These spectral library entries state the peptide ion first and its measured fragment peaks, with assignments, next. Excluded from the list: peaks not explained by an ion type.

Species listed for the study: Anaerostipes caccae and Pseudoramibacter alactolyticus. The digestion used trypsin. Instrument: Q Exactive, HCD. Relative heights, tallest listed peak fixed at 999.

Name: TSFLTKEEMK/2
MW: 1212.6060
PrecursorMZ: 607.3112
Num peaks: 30
84.045 70 immonium E-H2O
84.081 395 immonium K-NH3
86.097 456 immonium L/I
104.053 75 immonium M
120.081 999 immonium F
129.103 548 y(1)-H2O
130.086 176 y(1)-NH3
147.113 330 y(1)
161.093 292 a(2)
171.077 86 b(2)-H2O
189.087 228 b(2)
207.113 85 int. SF-CO
230.150 44 int. TK
233.165 129 int. FL-CO
235.109 51 int. SF
261.160 53 int. FL
278.154 151 y(2)
318.145 299 b(3)-H2O
336.156 112 b(3)
389.185 67 y(3)-H2O
439.737 59 y(7)²⁺
513.271 168 y(8)²⁺
536.237 87 y(4)
556.785 100 y(9)²⁺
664.333 119 y(5)
747.364 40 y(6)-H2O
765.384 441 y(6)
878.465 301 y(7)
936.459 98 b(8)
1025.529 176 y(8)
Estimated confidence: high, 99%

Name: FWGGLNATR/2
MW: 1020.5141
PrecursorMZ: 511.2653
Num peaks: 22
74.061 25 immonium T
86.097 317 immonium L/I
87.055 14 immonium N
120.081 471 immonium F
158.093 16 y(1)-NH3
159.091 142 immonium W
175.119 102 y(1)
228.134 17 int. LN
244.107 16 int. WG
259.139 24 y(2)-NH3
276.165 16 y(2)
306.160 243 a(2)
334.155 93 b(2)
347.202 17 y(3)
429.215 62 y(8)-NH3²⁺
444.219 19 y(4)-NH3
461.245 60 y(4)
574.329 25 y(5)
631.354 100 y(6)
671.347 34 y(7)-NH3
688.373 999 y(7)
874.452 99 y(8)
Estimated confidence: high, 99%

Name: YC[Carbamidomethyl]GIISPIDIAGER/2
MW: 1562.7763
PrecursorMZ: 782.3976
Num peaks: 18
136.076 583 immonium Y
175.119 100 y(1)
201.123 88 int. IS
229.119 70 int. ID
296.105 102 a(2)
324.101 326 b(2)
331.144 229 int. C[Carbamidomethyl]GI
381.122 561 b(3)
466.213 313 a(4)
494.208 154 b(4)
545.306 254 y(5)
660.331 86 y(6)
773.419 83 y(7)
870.468 591 y(8)
957.502 958 y(9)
1070.587 999 y(10)
1183.665 78 y(11)
1240.696 524 y(12)
Estimated confidence: high, 99%

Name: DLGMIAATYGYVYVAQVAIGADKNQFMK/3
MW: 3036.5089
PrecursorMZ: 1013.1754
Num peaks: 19
229.118 521 b(2)
242.150 151 int. AIG
286.140 999 b(3)
357.176 139 int. IGAD
417.180 337 b(4)
530.267 96 b(5)
553.283 102 y(4)
576.307 91 y(10)²⁺
795.404 117 y(6)
1038.506 500 y(9)
1051.545 136 y(19)²⁺
1151.585 299 y(10)
1222.617 441 y(11)
1254.626 194 y(23)²⁺
1321.691 275 y(12)
1449.750 267 y(13)
1520.787 418 y(14)
1619.844 139 y(15)
1782.900 311 y(16)
Estimated confidence: high, 99%